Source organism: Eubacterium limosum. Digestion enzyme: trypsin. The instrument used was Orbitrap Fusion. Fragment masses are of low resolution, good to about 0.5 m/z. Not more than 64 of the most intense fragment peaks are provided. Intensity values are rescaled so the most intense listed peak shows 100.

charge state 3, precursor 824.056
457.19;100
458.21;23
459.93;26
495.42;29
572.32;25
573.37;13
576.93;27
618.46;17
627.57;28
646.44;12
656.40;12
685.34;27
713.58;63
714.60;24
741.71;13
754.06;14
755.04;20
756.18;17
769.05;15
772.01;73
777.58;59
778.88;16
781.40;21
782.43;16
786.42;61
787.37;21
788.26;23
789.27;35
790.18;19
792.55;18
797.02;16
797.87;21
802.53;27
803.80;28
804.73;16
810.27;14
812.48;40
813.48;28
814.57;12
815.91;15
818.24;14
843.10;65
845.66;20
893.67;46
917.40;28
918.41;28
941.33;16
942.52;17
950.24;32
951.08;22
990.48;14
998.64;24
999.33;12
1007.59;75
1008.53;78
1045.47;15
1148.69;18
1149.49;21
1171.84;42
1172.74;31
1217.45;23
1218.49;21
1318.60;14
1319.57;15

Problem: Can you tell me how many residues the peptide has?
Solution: Number of residues: 22.

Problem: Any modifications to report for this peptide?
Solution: No reportable modification.

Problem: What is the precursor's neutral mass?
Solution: The calculation (m/z − 1.00728) × 3 returns 2469.146 Da.

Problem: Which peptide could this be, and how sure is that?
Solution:
1. KGYMTTVHAYTGDQMTLDGPQR (confidence 99%)

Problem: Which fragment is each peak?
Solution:
mz,ion
457.19,y4
458.21,y4 iso1
459.93,b8++
495.42,b9++
572.32,y5
576.93,b10++
618.46,b11-H2O++
627.57,b11++
685.34,y6
713.58,b13++
777.58,b14++
781.40,b7
786.42,y7
787.37,y7 iso1
818.24,prec-H2O+++
843.10,b15++
845.66,y15++
893.67,b16++
917.40,y8
950.24,b17++
1007.59,b18++
1045.47,y9
1148.69,b21++
1171.84,y21++
1217.45,y11
1218.49,y11 iso1
1318.60,y12

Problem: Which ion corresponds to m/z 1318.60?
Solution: m/z 1318.60 is assigned as y12, that is, the last 12 residues (TGDQMTLDGPQR), charge 1+.